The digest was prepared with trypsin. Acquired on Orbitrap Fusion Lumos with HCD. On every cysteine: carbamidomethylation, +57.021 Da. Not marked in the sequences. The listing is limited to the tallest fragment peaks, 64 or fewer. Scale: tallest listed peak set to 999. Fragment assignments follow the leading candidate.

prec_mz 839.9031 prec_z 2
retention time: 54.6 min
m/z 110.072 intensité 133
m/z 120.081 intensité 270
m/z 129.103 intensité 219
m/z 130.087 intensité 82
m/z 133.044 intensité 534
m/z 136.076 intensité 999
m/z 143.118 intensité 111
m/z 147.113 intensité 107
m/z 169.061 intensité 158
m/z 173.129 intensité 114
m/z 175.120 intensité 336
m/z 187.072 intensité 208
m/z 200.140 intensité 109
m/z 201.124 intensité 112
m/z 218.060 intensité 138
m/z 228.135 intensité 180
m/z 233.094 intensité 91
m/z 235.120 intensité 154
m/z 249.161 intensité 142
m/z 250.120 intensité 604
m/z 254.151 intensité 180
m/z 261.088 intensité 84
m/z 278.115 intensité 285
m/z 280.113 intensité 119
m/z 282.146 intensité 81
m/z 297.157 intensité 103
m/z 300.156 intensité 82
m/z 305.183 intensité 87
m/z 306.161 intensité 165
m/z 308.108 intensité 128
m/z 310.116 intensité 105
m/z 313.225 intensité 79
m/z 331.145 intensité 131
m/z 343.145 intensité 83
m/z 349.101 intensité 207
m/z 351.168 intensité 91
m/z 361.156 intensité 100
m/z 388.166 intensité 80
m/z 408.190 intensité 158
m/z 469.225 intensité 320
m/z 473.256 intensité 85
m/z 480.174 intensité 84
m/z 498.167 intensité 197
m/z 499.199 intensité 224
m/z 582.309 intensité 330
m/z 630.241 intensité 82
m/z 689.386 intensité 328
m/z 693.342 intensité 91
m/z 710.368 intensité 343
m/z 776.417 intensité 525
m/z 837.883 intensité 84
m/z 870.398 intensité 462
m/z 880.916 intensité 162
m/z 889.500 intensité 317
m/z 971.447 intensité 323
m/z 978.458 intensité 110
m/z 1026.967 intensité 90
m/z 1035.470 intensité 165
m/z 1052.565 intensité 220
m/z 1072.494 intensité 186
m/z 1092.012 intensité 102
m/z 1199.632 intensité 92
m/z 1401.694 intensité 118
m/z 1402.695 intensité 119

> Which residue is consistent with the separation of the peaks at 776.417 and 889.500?
Gap: 113.083 | Match: leucine or isoleucine (L/I) | Residue mass: 113.084

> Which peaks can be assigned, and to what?
imm(F) 120.081
y1-H2O+ 129.103
y1-NH3+ 130.087
imm(Y) 136.076
y1+ 147.113
a2+ 250.120
b2-NH3+ 261.088
b2+ 278.115
y3+ 305.183
b4+ 480.174
y7+ 689.386
y8+ 776.417
y9+ 889.500
y10+ 1052.565
y11+ 1199.632
y13+ 1401.694
y13+ isotope 1402.695

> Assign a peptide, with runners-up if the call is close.
NYSDFYISPSSLGTK [0.99]

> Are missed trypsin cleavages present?
It has none.

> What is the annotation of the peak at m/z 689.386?
You are looking at y7+ at m/z 689.386, which corresponds to the last 7 residues (PSSLGTK), charge 1+.